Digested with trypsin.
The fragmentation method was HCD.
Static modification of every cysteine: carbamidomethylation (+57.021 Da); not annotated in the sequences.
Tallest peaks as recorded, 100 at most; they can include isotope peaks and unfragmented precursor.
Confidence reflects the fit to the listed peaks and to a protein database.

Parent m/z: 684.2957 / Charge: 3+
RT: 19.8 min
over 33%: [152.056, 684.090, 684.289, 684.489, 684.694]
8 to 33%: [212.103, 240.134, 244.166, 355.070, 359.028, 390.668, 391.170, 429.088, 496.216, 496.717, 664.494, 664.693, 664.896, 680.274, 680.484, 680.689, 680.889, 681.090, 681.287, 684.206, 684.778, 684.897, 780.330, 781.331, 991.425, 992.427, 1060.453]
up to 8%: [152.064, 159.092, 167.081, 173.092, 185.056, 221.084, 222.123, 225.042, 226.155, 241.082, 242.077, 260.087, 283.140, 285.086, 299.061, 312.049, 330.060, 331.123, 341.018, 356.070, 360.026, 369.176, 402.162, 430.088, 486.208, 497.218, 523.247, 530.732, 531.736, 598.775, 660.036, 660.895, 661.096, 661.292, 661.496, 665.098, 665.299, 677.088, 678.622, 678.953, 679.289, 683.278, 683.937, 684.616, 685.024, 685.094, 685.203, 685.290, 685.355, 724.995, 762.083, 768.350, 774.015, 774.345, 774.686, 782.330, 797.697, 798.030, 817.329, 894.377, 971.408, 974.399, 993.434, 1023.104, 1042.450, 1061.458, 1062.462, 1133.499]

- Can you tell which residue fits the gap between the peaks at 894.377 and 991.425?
  The two peaks differ by 97.048; this matches proline (P), residue mass 97.053.

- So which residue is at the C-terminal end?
  Arginine, written R.

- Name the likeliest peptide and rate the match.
  DSGAASEQATAAPNPCSSSSR
Confidence: 99%

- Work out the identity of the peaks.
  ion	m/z
y7	780.33
y9^2	496.22
y9	991.43
y7 isotope	781.33
y7^2	390.67
y9 isotope	992.43
int. AAP	240.13
b12	1060.45
y9^2 isotope	496.72
y7^2 isotope	391.17
y10^2	531.74
b4	331.12
p-NH3^3	678.62
y5	523.25
b5	402.16
b12 isotope	1061.46
y8	894.38
b12 2nd isotope	1062.46
b3-H2O	242.08
b3	260.09
b12-H2O	1042.45
int. APN	283.14
b9	817.33
y7 2nd isotope	782.33
y9 2nd isotope	993.43
b2-H2O	185.06
b11-H2O	971.41
y9^2 2nd isotope	497.22
y9-NH3	974.40
p-NH3^3 isotope	678.95
y11	1133.50
p-NH3^3 2nd isotope	679.29

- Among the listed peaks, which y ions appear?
  y5, y7, y8, y9, y10 and y11.

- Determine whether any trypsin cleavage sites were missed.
  None.

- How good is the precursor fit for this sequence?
  With a calculated m/z of 684.2959, the error comes to -0.2 ppm.

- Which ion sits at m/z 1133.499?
  The ion y11 accounts for m/z 1133.499: the last 11 residues (AAPNPCSSSSR), charge 1+.